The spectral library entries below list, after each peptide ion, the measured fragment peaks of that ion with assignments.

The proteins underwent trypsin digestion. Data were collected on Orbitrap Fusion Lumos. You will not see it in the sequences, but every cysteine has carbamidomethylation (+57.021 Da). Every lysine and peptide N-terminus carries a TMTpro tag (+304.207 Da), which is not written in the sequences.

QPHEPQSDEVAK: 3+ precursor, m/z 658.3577
(175.119,195)
(226.119,139) <internal-PQ>
(226.816,1000)
(226.831,498)
(227.480,96)
(246.404,115)
(313.151,133) <internal-PQS>
(320.198,578)
(334.197,537) <b3^2+>
(384.719,122)
(398.718,341) <b4^2+>
(433.271,700) <b1>
(447.244,153) <b5^2+>
(451.319,442) <y1>
(522.358,712) <y2>
(589.326,168) <y8^2+>
(605.101,110)
(621.425,277) <y3>
(640.363,152)
(641.343,277)
(660.372,114)
(667.384,299) <b3>
(676.820,184) <b9^2+>
(750.466,228) <y4>
(768.432,180) <a4>
(796.430,496) <b4>
(952.529,261) <y6>
(1131.499,125)
(1156.009,189)
(1177.638,183) <y8>
(1527.373,131)
Reliability: secure

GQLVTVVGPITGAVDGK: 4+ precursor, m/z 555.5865
(172.152,91)
(183.149,98)
(185.092,68)
(201.123,51)
(207.552,45)
(213.087,112)
(224.535,48)
(226.819,1000)
(226.834,78)
(233.165,39)
(234.760,44)
(270.613,41)
(270.983,40)
(305.215,82) <tag ion>
(312.075,42)
(335.234,341)
(357.067,43)
(388.287,98)
(393.246,173)
(402.249,88)
(424.322,56)
(442.779,77)
(451.319,308) <y1>
(473.261,43) <b2-17>
(484.628,177)
(490.294,198) <b2>
(499.338,131)
(508.340,226) <y2>
(522.356,60)
(548.373,115)
(563.855,85)
(564.357,97)
(576.370,67)
(603.378,306) <b3>
(604.369,56)
(612.386,47)
(620.400,127)
(623.370,264) <y3>
(647.371,64)
(677.912,57)
(685.438,73)
(702.446,125) <b4>
(712.407,52)
(726.439,177)
(745.374,64)
(785.484,131) <b5-18>
(798.518,71)
(803.490,91) <b5>
(806.475,57)
(824.486,58)
(848.528,42)
(850.490,60) <y6>
(860.985,45)
(902.568,66) <b6>
(911.602,68)
(1001.622,48) <b7>
(1419.002,48)
(1474.397,48)
Reliability: secure

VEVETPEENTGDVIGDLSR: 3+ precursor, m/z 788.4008
(199.107,309) <internal-TP>
(226.815,538)
(226.831,391)
(227.102,287) <internal-PE>
(230.170,100)
(262.151,88) <y2>
(305.214,188) <tag ion>
(314.149,95)
(323.225,440)
(356.145,268) <internal-PEE>
(375.234,413) <y3>
(376.289,101) <a1>
(404.283,361) <b1>
(442.274,164)
(451.319,249)
(470.188,151) <internal-PEEN>
(510.294,173)
(513.309,117)
(533.325,571) <b2>
(535.788,91)
(547.284,461) <y5>
(567.806,707)
(576.349,150)
(618.327,258)
(632.327,662)
(632.394,601) <b3>
(647.419,146)
(660.366,463) <y6>
(674.421,128)
(675.416,578)
(682.429,179)
(733.440,137) <a4>
(743.352,99)
(759.435,375) <y7>
(761.438,979) <b4>
(818.461,154)
(834.490,148) <a5>
(844.472,272) <b5-18>
(862.484,1000) <b5>
(874.462,138) <y8>
(931.483,570) <y9>
(973.471,211)
(979.478,123)
(1032.531,275) <y10>
(1088.587,114) <b7>
(1102.509,86)
(1102.640,82)
(1104.123,89)
(1128.565,110) <y11-18>
(1129.560,112) <y11-18 13C>
(1135.526,113)
(1146.579,211) <y11>
(1155.962,80)
(1217.624,127) <b8>
(1254.578,161)
(1257.609,102) <y12-18>
(1275.610,100) <y12>
(1347.621,88)
(1388.630,92)
(1415.639,289)
(1416.661,200)
(1421.672,236)
(1501.710,114) <y14>
(2340.637,82)
Reliability: secure

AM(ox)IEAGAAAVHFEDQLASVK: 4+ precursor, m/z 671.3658
(110.071,51) <H immonium>
(120.081,62) <F immonium>
(159.112,57)
(200.102,38) <internal-AGA>
(226.821,587)
(230.169,37)
(243.134,35) <internal-IE>
(262.146,119)
(285.133,36) <internal-HF>
(305.213,32) <tag ion>
(318.688,54)
(351.211,29)
(376.251,131) <b1>
(379.208,81) <internal-AAVH>
(383.210,189)
(409.723,50)
(418.728,85)
(447.239,147)
(450.316,55)
(451.319,1000) <y1>
(477.095,38)
(483.259,46)
(508.341,34)
(518.277,42)
(523.286,395) <b2>
(529.201,52) <internal-HFED>
(546.231,41)
(547.316,152)
(550.387,251) <y2>
(572.373,33) <b3-64>
(636.366,159) <b3>
(637.360,50)
(637.420,492) <y3>
(639.857,45)
(657.260,89)
(694.384,160)
(708.456,282) <y4>
(719.388,40)
(739.406,34) <y10^2+>
(745.391,75) <b12^2+>
(745.464,42)
(754.356,37)
(765.412,117) <b4>
(778.407,37)
(809.914,96) <b13^2+>
(835.931,91)
(867.426,281) <b14^2+>
(875.936,132)
(893.470,68) <b6>
(899.458,109)
(917.456,71)
(922.449,40) <b15-18^2+>
(931.455,534) <b15^2+>
(969.438,38)
(988.002,45) <b16^2+>
(1035.550,39) <b8>
(1042.593,39)
(1058.027,49) <b18-18^2+>
(1097.502,30)
(1106.580,83) <b9>
(1141.656,50) <b10-64>
(1142.546,47)
(1155.889,34)
(1205.650,88) <b10>
Reliability: probable

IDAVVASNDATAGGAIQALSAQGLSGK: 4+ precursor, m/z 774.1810
(216.281,48)
(221.083,51)
(226.812,278)
(226.828,549)
(230.169,79)
(239.094,63)
(293.621,55)
(305.214,194) <tag ion>
(317.108,105) <internal-SND>
(340.160,63)
(352.218,101)
(356.126,54)
(375.179,59)
(383.156,68)
(388.145,86) <internal-ASND>
(388.287,127)
(401.167,86)
(401.752,278)
(404.284,62)
(418.298,171) <b1>
(420.257,84)
(435.942,54)
(437.270,209)
(451.320,341) <y1>
(498.263,61)
(505.809,196)
(508.341,306) <y2>
(517.366,91)
(533.324,100) <b2>
(548.373,65)
(562.350,321)
(595.372,586) <y3>
(597.289,66)
(604.360,211) <b3>
(618.893,95)
(653.403,160)
(661.430,76)
(662.410,149)
(703.432,1000) <b4>
(742.445,287)
(747.464,321) <y5-18>
(765.482,315) <y5>
(802.499,603) <b5>
(839.508,270)
(851.006,129)
(861.513,150)
(873.537,371) <b6>
(893.538,138) <y6>
(942.560,67) <b7-18>
(943.567,74) <b7-18 13C>
(960.566,72) <b7>
(964.573,130) <y7>
(979.080,71)
(989.437,60)
(1051.605,136) <y8>
(1077.618,80)
(1082.537,99)
(1164.685,104) <y9>
(1390.755,67)
(1445.362,57)
(2340.113,83)
(2563.901,58)
(2981.963,214)
Reliability: secure

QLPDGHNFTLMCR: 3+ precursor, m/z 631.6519
(110.071,584) <H immonium>
(213.087,107) <internal-PD>
(226.813,110)
(226.829,189)
(230.170,78)
(305.214,172) <tag ion>
(309.129,71) <internal-GHN>
(318.123,112) <y2-17>
(335.149,82) <y2>
(360.208,69)
(361.161,66)
(379.172,97)
(388.287,64)
(404.282,123)
(418.299,302)
(433.273,663) <b1>
(451.320,454)
(453.760,126)
(462.765,539)
(466.190,163) <y3>
(476.762,259) <b6^2+>
(518.325,91)
(518.369,121)
(533.783,257) <b7^2+>
(539.749,139) <y8^2+>
(545.316,331)
(546.358,766) <b2>
(562.351,90)
(572.374,140)
(579.273,240) <y4>
(579.376,139)
(625.976,91) <precursor-17^3+>
(634.348,217)
(648.836,122) <b9-18^2+>
(674.299,114) <y11^2+>
(680.321,535) <y5>
(718.404,204)
(726.445,128)
(740.367,126)
(747.433,175)
(758.437,402) <b4>
(780.400,66)
(804.362,70)
(815.458,562) <b5>
(827.388,651) <y6>
(831.487,130)
(871.406,70)
(876.510,223)
(904.487,99)
(907.381,63)
(924.407,155) <y7-17>
(941.432,1000) <y7>
(952.409,68)
(1035.478,76)
(1078.490,63) <y8>
(1100.609,66)
(1101.580,305)
(1103.581,292)
(1106.595,233)
(1107.595,291)
(1135.511,166) <y9>
(1250.543,92) <y10>
(1330.576,74) <y11-17>
(1347.592,350) <y11>
Reliability: secure